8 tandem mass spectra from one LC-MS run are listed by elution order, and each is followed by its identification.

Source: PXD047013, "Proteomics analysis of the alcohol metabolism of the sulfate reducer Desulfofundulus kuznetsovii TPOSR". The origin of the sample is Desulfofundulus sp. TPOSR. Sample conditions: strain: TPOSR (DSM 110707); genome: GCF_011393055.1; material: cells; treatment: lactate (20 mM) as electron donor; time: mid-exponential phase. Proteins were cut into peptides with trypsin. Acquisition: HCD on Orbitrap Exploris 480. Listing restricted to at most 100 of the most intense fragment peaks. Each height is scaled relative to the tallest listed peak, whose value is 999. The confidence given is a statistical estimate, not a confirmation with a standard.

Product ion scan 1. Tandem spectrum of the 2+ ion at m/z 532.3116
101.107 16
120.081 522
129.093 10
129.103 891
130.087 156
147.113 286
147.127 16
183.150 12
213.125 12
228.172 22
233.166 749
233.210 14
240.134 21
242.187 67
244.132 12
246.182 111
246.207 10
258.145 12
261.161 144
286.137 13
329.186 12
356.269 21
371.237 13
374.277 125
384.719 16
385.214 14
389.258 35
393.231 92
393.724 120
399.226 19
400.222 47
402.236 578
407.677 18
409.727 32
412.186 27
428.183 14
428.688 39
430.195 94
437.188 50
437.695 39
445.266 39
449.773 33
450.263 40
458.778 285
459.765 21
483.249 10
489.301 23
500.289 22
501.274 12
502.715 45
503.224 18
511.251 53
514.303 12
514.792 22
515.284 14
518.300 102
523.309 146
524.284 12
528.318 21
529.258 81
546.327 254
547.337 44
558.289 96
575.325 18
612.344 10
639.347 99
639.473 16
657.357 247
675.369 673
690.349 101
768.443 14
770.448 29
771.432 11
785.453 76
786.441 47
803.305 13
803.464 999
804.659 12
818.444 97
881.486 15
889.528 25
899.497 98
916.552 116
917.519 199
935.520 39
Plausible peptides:
  FLKEGDKVK 0.99
Bonds covered: 8 of 8 | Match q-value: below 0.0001 | Protein: Translation initiation factor IF-3 (infC, A0A1M6F777) | Observed mass: 1062.609 Da
Identified fragments: K immonium at 101.107, F immonium at 120.081, y1-H2O at 129.103, y1-NH3 at 130.087, y1 at 147.113, y2-H2O at 228.172, a2 at 233.166, int. KE-H2O at 240.134, int. LK at 242.187, int. DK at 244.132, y2 at 246.182, int. KE at 258.145, b2 at 261.161, y6-H2O++ at 329.186, y3-H2O at 356.269, y3 at 374.277, b3 at 389.258, y7-H2O++ at 393.231, y7-NH3++ at 393.724, int. GDKV at 400.222, y7++ at 402.236, b7++ at 409.727, int. KEGD at 430.195, y8-H2O++ at 449.773, y8-NH3++ at 450.263, y8++ at 458.778, y4 at 489.301, b4-H2O at 500.289, b4-NH3 at 501.274, b4 at 518.300, precursor-H2O++ at 523.309, y5-H2O at 528.318, y5 at 546.327, b5-NH3 at 558.289, b5 at 575.325, y6-H2O at 657.357, y6 at 675.369, b6 at 690.349, y7-H2O at 785.453, y7-NH3 at 786.441, y7 at 803.464, b7 at 818.444, b8-H2O at 899.497, y8 at 916.552, b8 at 917.519

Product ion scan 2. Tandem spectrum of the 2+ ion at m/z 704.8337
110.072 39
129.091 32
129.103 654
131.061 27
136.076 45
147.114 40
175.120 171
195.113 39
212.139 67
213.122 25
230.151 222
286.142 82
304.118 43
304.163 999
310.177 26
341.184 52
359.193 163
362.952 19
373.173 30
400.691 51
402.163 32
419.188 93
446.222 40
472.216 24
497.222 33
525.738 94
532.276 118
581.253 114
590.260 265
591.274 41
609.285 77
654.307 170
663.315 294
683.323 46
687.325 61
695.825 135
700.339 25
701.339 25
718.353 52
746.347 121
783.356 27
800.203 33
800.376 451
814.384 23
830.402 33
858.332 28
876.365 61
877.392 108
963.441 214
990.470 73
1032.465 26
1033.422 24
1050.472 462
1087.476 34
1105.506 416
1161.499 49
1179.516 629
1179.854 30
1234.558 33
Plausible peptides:
  TKESYHMIDER 0.99
Bonds covered: 10 of 10 | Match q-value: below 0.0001 | Protein: D-3-phosphoglycerate dehydrogenase (SAMN02745219_03140, A0A1M6LFM6) | Observed mass: 1407.653 Da
Identified fragments: H immonium at 110.072, Y immonium at 136.076, y1 at 175.120, b2-H2O at 212.139, b2-NH3 at 213.122, b2 at 230.151, y2 at 304.163, b3-H2O at 341.184, b3 at 359.193, y6++ at 400.691, y3-NH3 at 402.163, y3 at 419.188, b4 at 446.222, int. HMID at 497.222, y8++ at 525.738, y4 at 532.276, y9-H2O++ at 581.253, y9++ at 590.260, b5-H2O at 591.274, b5 at 609.285, y10++ at 654.307, y5 at 663.315, precursor-H2O++ at 695.825, a6 at 718.353, b6 at 746.347, y6-NH3 at 783.356, y6 at 800.376, b7 at 877.392, y7 at 963.441, b8 at 990.470, y8-H2O at 1032.465, y8 at 1050.472, b9 at 1105.506, y9-H2O at 1161.499, y9 at 1179.516, b10 at 1234.558

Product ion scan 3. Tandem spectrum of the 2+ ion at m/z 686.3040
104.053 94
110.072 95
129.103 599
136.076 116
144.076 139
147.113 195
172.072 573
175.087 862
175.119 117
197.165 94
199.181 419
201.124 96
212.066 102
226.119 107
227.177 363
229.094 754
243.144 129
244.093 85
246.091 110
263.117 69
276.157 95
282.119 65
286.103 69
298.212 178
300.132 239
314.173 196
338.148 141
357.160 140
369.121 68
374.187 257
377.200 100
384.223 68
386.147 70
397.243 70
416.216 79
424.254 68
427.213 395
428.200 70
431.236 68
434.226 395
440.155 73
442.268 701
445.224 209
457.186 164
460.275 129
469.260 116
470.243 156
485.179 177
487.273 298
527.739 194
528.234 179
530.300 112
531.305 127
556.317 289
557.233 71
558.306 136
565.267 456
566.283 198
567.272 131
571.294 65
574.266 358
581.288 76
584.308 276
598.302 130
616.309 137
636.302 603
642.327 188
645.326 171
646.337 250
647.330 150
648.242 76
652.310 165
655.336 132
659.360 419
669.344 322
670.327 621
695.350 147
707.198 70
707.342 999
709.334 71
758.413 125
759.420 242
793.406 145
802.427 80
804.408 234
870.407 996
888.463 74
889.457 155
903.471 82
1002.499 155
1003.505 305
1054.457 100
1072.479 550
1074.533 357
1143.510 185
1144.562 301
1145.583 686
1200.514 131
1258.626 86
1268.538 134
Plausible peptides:
  NGGAW[+15.9949]YAAMGTEK 0.99
Bonds covered: 11 of 12 | Protein: NADH-quinone oxidoreductase subunit F (SAMN02745219_03254, A0A1M6LVU7) | Observed mass: 1370.593 Da
Identified fragments: M immonium at 104.053, y1-H2O at 129.103, Y immonium at 136.076, a2 at 144.076, y1 at 147.113, b2 at 172.072, b3-NH3 at 212.066, b3 at 229.094, y2 at 276.157, b4-H2O at 282.119, b4 at 300.132, y3 at 377.200, y4-H2O at 416.216, y4 at 434.226, b5-NH3 at 485.179, y9-H2O++ at 527.739, y9-NH3++ at 528.234, y5 at 565.267, y6 at 636.302, b6-NH3 at 648.242, y7 at 707.342, y8 at 870.407, y9-H2O at 1054.457, y9 at 1072.479, y10 at 1143.510

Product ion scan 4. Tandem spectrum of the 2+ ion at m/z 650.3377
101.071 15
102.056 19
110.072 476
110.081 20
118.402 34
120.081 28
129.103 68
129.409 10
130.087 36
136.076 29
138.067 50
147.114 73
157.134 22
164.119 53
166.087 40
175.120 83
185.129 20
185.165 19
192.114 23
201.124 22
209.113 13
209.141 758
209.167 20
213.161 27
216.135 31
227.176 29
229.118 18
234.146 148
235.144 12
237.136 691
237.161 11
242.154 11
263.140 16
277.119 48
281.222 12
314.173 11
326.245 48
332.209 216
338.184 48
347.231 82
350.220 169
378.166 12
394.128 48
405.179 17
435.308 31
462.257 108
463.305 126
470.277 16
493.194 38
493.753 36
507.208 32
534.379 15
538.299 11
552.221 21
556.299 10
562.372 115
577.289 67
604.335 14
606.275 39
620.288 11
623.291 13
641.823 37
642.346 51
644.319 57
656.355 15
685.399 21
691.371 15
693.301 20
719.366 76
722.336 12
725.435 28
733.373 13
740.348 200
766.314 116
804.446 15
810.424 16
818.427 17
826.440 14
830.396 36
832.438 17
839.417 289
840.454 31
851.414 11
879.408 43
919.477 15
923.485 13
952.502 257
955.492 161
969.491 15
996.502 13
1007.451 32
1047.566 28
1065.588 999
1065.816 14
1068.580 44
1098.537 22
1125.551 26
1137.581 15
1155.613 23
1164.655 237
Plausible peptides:
  LAERWPGWER 0.90
Bonds covered: 7 of 9 | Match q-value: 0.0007 | Protein: Adenine-specific DNA methylase, contains a Zn-ribbon domain (SAMN02745219_00716, A0A1M6CPJ4) | Observed mass: 1298.661 Da
Identified fragments: E immonium at 102.056, a2 at 157.134, y1 at 175.120, b2 at 185.129, b3 at 314.173, b4 at 470.277, y7++ at 493.753, precursor-NH3++ at 641.823, y5 at 644.319, b5 at 656.355, b7 at 810.424, y6 at 830.396, b8 at 996.502, b9 at 1125.551

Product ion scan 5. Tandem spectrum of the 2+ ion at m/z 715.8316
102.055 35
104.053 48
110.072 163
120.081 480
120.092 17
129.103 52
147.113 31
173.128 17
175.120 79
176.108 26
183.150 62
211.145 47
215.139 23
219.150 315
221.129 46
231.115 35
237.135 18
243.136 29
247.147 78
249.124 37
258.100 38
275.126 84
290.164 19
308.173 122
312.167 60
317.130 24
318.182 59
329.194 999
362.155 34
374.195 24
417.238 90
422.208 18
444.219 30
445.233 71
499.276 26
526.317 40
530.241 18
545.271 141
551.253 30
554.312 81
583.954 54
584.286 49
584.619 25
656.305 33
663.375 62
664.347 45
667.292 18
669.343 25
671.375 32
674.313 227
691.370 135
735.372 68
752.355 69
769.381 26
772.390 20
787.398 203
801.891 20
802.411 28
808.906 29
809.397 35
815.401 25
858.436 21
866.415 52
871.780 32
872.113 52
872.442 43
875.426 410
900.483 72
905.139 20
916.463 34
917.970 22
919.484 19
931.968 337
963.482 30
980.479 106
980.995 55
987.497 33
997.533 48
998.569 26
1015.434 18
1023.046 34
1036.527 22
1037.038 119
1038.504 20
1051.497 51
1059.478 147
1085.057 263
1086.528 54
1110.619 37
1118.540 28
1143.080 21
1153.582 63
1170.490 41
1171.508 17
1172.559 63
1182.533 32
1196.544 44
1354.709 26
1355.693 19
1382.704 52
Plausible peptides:
  FTMANMAIEM[+15.9949]GAK 0.90
Bonds covered: 7 of 12 | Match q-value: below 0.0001 | Protein: 3-isopropylmalate dehydratase large subunit (leuC, A0A1M6ISZ5) | Observed mass: 1429.649 Da
Identified fragments: E immonium at 102.055, M immonium at 104.053, F immonium at 120.081, y1-H2O at 129.103, y1 at 147.113, a2 at 221.129, b2-H2O at 231.115, b2 at 249.124, b3-H2O at 362.155, y4 at 422.208, y5 at 551.253, y7-CH4SO at 671.375, y7 at 735.372, y8-CH4SO at 802.411, y8 at 866.415, y9-CH4SO at 916.463, y10-CH4SO at 987.497, y10 at 1051.497, y11-CH4SO at 1118.540, y11 at 1182.533

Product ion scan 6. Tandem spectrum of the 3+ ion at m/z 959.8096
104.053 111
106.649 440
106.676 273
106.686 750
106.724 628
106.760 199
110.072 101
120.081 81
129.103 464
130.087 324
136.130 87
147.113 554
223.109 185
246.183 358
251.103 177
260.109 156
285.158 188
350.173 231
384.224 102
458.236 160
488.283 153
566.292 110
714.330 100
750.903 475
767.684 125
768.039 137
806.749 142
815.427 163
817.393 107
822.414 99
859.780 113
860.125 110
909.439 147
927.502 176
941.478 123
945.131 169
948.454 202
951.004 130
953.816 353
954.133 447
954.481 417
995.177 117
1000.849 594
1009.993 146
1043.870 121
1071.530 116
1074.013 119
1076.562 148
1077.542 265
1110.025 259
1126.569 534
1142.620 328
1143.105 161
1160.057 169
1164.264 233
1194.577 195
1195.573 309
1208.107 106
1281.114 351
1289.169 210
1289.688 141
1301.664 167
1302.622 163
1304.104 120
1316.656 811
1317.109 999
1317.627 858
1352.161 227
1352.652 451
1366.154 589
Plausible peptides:
  MQAEMMRLQEELGNRTVEATAGGGAVK 0.90
Bonds covered: 10 of 26 | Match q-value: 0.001 | Protein: Nucleoid-associated protein SAMN02745219_02096 (SAMN02745219_02096, A0A1M6HTV7) | Observed mass: 2876.407 Da
Identified fragments: M immonium at 104.053, y1-H2O at 129.103, y1-NH3 at 130.087, y1 at 147.113, y2 at 246.183, b2 at 260.109, int. LGN at 285.158, y6 at 488.283, y16++ at 750.903, y17++ at 815.427, b15++ at 909.439, precursor-H2O+++ at 953.816, precursor-NH3+++ at 954.133, b18++ at 1074.013, b20++ at 1160.057, b21++ at 1195.573, b24++ at 1281.114, b26++ at 1366.154

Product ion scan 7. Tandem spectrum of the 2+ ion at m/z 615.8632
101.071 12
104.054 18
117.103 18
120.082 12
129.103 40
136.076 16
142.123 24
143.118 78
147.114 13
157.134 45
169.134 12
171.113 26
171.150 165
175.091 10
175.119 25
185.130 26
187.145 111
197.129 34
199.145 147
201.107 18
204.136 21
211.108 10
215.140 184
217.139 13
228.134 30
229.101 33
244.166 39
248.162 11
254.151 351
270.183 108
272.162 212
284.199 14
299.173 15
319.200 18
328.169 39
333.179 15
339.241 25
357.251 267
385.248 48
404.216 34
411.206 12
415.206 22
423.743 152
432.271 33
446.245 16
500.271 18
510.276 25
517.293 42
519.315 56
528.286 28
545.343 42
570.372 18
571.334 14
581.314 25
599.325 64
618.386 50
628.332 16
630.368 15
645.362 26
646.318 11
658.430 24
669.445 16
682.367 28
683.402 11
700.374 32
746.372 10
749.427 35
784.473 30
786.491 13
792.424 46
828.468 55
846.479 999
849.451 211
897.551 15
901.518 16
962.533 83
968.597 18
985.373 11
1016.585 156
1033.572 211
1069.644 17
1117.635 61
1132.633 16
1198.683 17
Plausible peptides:
  ITGIPMVSLATK 0.99
Bonds covered: 10 of 11 | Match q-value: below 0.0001 | Protein: Carbamoyl phosphate synthase large chain (carB, A0A1M6BTE4) | Observed mass: 1229.712 Da
Identified fragments: M immonium at 104.054, y1-H2O at 129.103, int. GI-CO at 143.118, y1 at 147.114, int. LA-CO at 157.134, int. GI at 171.113, int. LA at 185.130, a2 at 187.145, b2-H2O at 197.129, int. PM-CO at 201.107, b2 at 215.140, int. PM at 229.101, a3 at 244.166, y2 at 248.162, b3-H2O at 254.151, b3 at 272.162, y3 at 319.200, int. PMV at 328.169, a4 at 357.251, b4 at 385.248, int. PMVS at 415.206, y8++ at 423.743, y5 at 519.315, int. PMVSL at 528.286, int. PMVSLA at 599.325, y6 at 618.386, y7 at 749.427, y8-H2O at 828.468, y8 at 846.479, y10 at 1016.585, y11 at 1117.635
Looks chimeric with: VVALGFQLAEGK (2+), giving b2 at 199.145, y2 at 204.136, b3 at 270.183, y3 at 333.179, y4 at 404.216, y6 at 645.362, y7 at 792.424, y8 at 849.451, y9 at 962.533, y10 at 1033.572

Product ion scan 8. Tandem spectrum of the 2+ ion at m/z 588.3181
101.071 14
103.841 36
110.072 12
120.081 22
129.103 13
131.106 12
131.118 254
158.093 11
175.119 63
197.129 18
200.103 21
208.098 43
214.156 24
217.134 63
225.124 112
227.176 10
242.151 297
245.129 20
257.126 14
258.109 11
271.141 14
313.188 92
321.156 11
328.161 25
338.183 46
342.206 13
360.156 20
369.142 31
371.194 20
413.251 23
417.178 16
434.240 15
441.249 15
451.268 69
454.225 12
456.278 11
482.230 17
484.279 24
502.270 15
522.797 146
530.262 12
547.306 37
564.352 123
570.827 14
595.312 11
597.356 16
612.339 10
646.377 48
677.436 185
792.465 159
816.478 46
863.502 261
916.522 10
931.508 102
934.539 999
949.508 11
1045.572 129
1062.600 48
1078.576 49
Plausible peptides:
  PFDGLVMAAVR 0.90
Bonds covered: 7 of 10 | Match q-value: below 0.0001 | Protein: Rqc2 homolog RqcH (rqcH, A0A1M6BR34) | Observed mass: 1174.622 Da
Identified fragments: F immonium at 120.081, y1-NH3 at 158.093, y1 at 175.119, a2 at 217.134, b2 at 245.129, b3 at 360.156, b4 at 417.178, a5 at 502.270, b5 at 530.262, y5 at 547.306, y6 at 646.377, y8 at 816.478, y9 at 931.508, y10 at 1078.576